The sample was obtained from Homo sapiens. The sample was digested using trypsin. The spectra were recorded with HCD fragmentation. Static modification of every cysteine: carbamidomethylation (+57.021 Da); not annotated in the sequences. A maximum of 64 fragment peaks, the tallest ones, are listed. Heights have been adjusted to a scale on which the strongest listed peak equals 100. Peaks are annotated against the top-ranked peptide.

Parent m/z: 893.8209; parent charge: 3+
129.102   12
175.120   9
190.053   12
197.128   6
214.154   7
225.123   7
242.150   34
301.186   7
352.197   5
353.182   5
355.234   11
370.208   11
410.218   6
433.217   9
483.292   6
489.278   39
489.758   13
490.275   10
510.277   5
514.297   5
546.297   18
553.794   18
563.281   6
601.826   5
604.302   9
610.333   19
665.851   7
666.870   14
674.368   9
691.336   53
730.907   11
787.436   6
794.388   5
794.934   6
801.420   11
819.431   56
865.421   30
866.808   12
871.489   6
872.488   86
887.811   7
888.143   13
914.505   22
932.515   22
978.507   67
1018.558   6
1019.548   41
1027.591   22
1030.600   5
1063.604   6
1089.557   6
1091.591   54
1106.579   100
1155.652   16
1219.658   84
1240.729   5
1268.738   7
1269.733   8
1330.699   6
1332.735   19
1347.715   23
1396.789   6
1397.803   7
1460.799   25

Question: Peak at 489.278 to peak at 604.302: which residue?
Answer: They sit 115.024 apart, and that matches aspartate (D) (residue mass 115.027).

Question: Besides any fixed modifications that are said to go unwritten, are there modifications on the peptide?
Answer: The answer is yes: acetylation on the N-terminus and oxidation on M1.

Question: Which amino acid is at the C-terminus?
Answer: Residue: arginine (R).

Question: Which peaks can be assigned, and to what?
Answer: 175.120 y1, 190.053 b1, 214.154 internal IQ-CO, 242.150 internal IQ, 355.234 internal LIQ, 370.208 internal QLQ, 410.218 y7^2+, 433.217 b7^2+, 483.292 internal IQLQ, 489.278 y4, 489.758 b8^2+, 510.277 y9^2+, 546.297 b9^2+, 553.794 y10^2+, 604.302 y5, 610.333 b10^2+, 665.851 y12-NH3^2+, 666.870 b11^2+, 674.368 y12^2+, 691.336 y6, 730.907 b12^2+, 787.436 b13^2+, 794.388 b6, 794.934 y14^2+, 801.420 y7-H2O, 819.431 y7, 865.421 b7, 872.488 p-CH4SO^3+, 887.811 p-H2O^3+, 888.143 p-NH3^3+, 914.505 y8-H2O, 932.515 y8, 978.507 b8, 1019.548 y9, 1027.591 b9-CH4SO, 1063.604 a9, 1089.557 y10-NH3, 1091.591 b9, 1106.579 y10, 1155.652 b10-CH4SO, 1219.658 b10, 1268.738 b11-CH4SO, 1269.733 b11-CH4SO M+1, 1330.699 y12-NH3, 1332.735 b11, 1347.715 y12, 1396.789 b12-CH4SO, 1397.803 b12-CH4SO M+1, 1460.799 b12

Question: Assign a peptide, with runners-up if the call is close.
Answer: [+42.0106]-M[+15.9949]TSFRLALIQLQISSIKSDNVTR
Est. probability: 99%